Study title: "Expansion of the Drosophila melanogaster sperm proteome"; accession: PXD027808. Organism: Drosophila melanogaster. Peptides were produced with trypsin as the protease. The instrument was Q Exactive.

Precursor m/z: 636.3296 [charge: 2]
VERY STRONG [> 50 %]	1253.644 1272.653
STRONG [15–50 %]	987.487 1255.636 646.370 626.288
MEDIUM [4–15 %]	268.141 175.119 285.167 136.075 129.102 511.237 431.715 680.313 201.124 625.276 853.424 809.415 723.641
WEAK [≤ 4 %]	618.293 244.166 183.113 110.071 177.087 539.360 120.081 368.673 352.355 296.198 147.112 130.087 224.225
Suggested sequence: QRPEDQVLMR, probability 90%
Modified residues: none
Elemental formula: C52H90N18O17S
Share of listed intensity explained: 28%
Cleavages seen: 3 of 9
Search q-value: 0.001
Organism: Drosophila melanogaster
Order not fixed by the main ion series: Q1-R2, P3-D5, Q6-M9
Fragment ions: [(987.487, "y8"), (646.370, "y5"), (626.288, "b5"), (268.141, "b2-NH3"), (175.119, "y1"), (285.167, "b2"), (368.673, "b6-H2O++")]